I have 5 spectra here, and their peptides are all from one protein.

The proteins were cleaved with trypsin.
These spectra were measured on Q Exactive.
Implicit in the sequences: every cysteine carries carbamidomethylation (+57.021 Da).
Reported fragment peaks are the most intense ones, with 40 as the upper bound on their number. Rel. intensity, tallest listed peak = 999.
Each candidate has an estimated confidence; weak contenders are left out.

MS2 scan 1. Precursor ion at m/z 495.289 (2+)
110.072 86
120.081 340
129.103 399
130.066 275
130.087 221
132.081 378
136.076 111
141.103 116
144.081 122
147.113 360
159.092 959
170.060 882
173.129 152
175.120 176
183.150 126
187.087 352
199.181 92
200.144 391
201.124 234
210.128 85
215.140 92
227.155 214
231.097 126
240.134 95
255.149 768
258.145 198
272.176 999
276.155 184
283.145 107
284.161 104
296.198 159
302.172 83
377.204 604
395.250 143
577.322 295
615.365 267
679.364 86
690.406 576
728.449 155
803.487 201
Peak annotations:
ion	m/z
a(2)	272.18
immonium W	159.09
y(3)	377.20
y(6)	690.41
y(1)-H2O	129.10
y(1)	147.11
y(5)	577.32
LS internal	201.12
y(1)-NH3	130.09
y(7)	803.49
y(2)-H2O	258.15
y(2)	276.16
LS-CO internal	173.13
b(3)-H2O	395.25
TE internal	231.10
SIT-H2O internal	284.16
IT internal	215.14
SIT internal	302.17
Rank 1: WILSITEK (confidence 99%)

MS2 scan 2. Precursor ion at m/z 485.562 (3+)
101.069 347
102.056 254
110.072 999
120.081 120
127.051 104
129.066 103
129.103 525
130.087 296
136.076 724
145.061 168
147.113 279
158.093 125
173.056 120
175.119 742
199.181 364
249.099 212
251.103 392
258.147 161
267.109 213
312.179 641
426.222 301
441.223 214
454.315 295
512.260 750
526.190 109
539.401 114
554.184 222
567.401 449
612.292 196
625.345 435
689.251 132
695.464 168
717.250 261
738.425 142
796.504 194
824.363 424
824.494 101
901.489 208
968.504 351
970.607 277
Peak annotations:
ion	m/z
immonium H	110.07
y(4)	512.26
y(1)	175.12
immonium Y	136.08
y(2)	312.18
y(5)	625.35
b(6)	717.25
immonium E	102.06
b(5)	554.18
y(3)	441.22
EH internal	267.11
EH-H2O internal	249.10
y(7)	901.49
a(2)	145.06
y(6)	738.43
a(6)	689.25
y(1)-NH3	158.09
b(2)	173.06
a(5)	526.19
Rank 1: DGDEHYILAEHR (confidence 99%)

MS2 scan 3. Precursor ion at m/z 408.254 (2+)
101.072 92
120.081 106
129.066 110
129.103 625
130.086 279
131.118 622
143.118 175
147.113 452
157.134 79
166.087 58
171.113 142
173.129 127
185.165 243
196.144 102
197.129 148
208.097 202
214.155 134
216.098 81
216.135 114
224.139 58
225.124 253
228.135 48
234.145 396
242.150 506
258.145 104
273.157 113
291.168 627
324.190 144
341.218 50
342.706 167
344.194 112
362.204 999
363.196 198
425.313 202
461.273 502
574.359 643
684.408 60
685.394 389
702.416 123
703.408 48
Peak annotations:
ion	m/z
y(4)	362.20
y(6)	574.36
y(3)	291.17
y(1)-H2O	129.10
b(2)	242.15
y(5)	461.27
y(1)	147.11
y(2)	234.15
y(7)-NH3	685.39
y(1)-NH3	130.09
b(2)-NH3	225.12
VA-CO internal	143.12
y(7)-H2O++	342.71
VA internal	171.11
a(2)	214.16
y(7)	702.42
y(2)-H2O	216.14
y(3)-H2O	273.16
y(4)-H2O	344.19
AG internal	129.07
immonium Q	101.07
AGS internal	216.10
y(7)-H2O	684.41
b(2)-H2O	224.14
QLV internal	341.22
VAG internal	228.14
Rank 1: IQLVAGSK (confidence 99%)

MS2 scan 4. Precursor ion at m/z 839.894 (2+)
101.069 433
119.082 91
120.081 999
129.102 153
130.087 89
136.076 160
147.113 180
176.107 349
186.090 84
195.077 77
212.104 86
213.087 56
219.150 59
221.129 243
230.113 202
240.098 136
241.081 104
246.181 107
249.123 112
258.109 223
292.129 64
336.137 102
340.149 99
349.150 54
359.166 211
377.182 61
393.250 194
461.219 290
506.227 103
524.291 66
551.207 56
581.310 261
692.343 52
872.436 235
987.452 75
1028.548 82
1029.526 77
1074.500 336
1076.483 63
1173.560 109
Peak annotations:
ion	m/z
immonium F	120.08
y(9)	1074.50
y(5)	581.31
a(2)	221.13
y(7)	872.44
QE internal	258.11
TQ internal	230.11
y(3)	393.25
y(1)	147.11
immonium Y	136.08
y(1)-H2O	129.10
QE-H2O internal	240.10
b(2)	249.12
y(10)	1173.56
y(2)	246.18
b(4)	506.23
GMF internal	336.14
y(1)-NH3	130.09
TQ-H2O internal	212.10
y(8)	987.45
y(4)	524.29
YQ internal	292.13
b(3)	377.18
YQG internal	349.15
y(6)-NH3	692.34
Rank 1: FTQEVSDYQGMFVK (confidence 99%)

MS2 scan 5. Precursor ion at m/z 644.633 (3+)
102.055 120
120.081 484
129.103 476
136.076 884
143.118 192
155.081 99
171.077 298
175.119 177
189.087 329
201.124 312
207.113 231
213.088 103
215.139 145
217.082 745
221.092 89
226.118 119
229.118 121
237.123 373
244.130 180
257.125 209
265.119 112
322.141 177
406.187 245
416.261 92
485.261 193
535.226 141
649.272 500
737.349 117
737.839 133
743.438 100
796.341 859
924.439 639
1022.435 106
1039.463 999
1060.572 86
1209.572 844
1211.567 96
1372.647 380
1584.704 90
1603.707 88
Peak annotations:
ion	m/z
y(8)	1039.46
immonium Y	136.08
y(6)	796.34
y(10)	1209.57
b(2)	217.08
y(7)	924.44
y(5)	649.27
immonium F	120.08
TY-CO internal	237.12
a(2)	189.09
DI-CO internal	201.12
y(3)	406.19
DK internal	244.13
TYG internal	322.14
y(1)	175.12
y(4)	535.23
DI internal	229.12
immonium E	102.06
y(12)++	737.35
TY internal	265.12
y(8)-NH3	1022.44
y(13)-H2O	1584.70
YG internal	221.09
Rank 1: TDIETYGIDKFNEACR (confidence 99%)

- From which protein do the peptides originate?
  Isoleucine--tRNA ligase (ileS, A0AAE6ITW3, Treponema phagedenis).

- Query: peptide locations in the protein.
  TDIETYGIDKFNEACR (106-121), DGDEHYILAEHR (266-277), FTQEVSDYQGMFVK (378-391), WILSITEK (720-727), IQLVAGSK (1023-1030).

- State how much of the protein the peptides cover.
  Coverage = 58/1086 residues = 5%.